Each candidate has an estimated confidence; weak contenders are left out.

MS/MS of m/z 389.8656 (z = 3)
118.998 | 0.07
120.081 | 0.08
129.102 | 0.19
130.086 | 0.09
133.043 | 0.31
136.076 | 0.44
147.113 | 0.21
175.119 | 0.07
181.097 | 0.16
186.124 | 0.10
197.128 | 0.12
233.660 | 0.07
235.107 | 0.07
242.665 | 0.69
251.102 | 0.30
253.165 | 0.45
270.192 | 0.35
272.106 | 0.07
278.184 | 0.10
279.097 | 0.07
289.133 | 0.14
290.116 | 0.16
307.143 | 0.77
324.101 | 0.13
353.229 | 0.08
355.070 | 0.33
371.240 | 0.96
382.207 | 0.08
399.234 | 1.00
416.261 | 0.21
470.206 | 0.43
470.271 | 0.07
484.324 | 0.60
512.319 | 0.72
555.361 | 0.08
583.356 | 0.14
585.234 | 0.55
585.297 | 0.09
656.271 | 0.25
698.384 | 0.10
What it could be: {"LREIADYC(+57.02)K": "confident"}
Mods: carbamidomethylation on C8
Molecular formula: C50H82N14O16S
Mass error: -0.4 ppm
Order not fixed by the main ion series: L1-R2
Assigned peaks: 129.102 y1-H2O; 130.086 y1-NH3; 133.043 immonium C(cam); 136.076 immonium Y; 147.113 y1; 251.102 internal-DY-CO; 253.165 b2-NH3; 270.192 b2; 279.097 internal-DY; 289.133 y2-H2O; 290.116 y2-NH3; 307.143 y2; 324.101 internal-YC(+57.02); 371.240 a3; 382.207 b3-NH3; 399.234 b3; 470.206 y3; 470.271 internal-REIA; 484.324 a4; 512.319 b4; 555.361 a5; 583.356 b5; 585.234 y4; 656.271 y5; 698.384 b6

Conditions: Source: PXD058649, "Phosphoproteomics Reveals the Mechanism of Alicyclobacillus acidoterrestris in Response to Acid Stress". The sample originates from Alicyclobacillus acidoterrestris. Experimental condition: material: cells; medium: AAM medium. Cleaved with trypsin. The mass spectrometer used was Q Exactive HF, with HCD as the fragmentation method.